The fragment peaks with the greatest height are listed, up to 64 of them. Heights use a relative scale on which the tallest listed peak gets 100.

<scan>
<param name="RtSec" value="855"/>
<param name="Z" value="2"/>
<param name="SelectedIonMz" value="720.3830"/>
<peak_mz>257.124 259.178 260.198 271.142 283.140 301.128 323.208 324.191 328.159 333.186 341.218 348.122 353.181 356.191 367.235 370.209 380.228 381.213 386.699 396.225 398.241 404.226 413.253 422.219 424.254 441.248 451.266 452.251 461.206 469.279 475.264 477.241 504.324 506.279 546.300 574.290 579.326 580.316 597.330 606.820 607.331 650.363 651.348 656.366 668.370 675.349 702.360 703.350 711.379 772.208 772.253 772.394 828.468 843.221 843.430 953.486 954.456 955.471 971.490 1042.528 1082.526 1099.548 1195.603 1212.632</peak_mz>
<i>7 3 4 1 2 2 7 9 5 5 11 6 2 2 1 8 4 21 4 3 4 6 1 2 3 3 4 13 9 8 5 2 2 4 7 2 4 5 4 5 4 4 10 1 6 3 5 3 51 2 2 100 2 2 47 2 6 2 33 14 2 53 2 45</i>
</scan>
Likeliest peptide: QVLGAQAPEAAATGR (secure)
Molecular formula: C60H102N20O21
Error: -1.0 ppm
Explained intensity: 88%
Cleavages seen: 11 of 14
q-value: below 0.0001
Organism: Myxococcus xanthus
Order not shown by the fragments: Q1-V2, T13-R15
Matched peaks:
* 257.124 = int GAQ
* 271.142 = int AQA
* 323.208 = b3-H2O
* 324.191 = b3-NH3
* 328.159 = int GAQA
* 333.186 = y3
* 341.218 = b3
* 370.209 = int LGAQ
* 380.228 = b4-H2O
* 381.213 = b4-NH3
* 386.699 = y8 2+
* 398.241 = b4
* 404.226 = y4
* 422.219 = y9 2+
* 451.266 = b5-H2O
* 452.251 = b5-NH3
* 469.279 = b5
* 475.264 = y5
* 477.241 = y10-H2O 2+
* 546.300 = y6
* 579.326 = b6-H2O
* 580.316 = b6-NH3
* 597.330 = b6
* 606.820 = y13 2+
* 650.363 = b7-H2O
* 651.348 = b7-NH3
* 668.370 = b7
* 675.349 = y7
* 711.379 = precursor-H2O 2+
* 772.394 = y8
* 843.430 = y9
* 953.486 = y10-H2O
* 954.456 = y10-NH3
* 971.490 = y10
* 1042.528 = y11
* 1082.526 = y12-NH3
* 1099.548 = y12
* 1195.603 = y13-NH3
* 1212.632 = y13

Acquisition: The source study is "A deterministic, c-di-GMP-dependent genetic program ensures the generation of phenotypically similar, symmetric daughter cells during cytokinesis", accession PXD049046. Species: Myxococcus xanthus. Sample details: material: cells; treatment: biotin 100 µM and cephalexin 35 µg/ml; time: 4 h; medium: 1% CTT liquid medium; extract: streptavidin enrichment of biotinylated proteins, on-bead tryptic digest. Proteins were subjected to digestion with trypsin. Measured on Orbitrap Exploris 480 (HCD).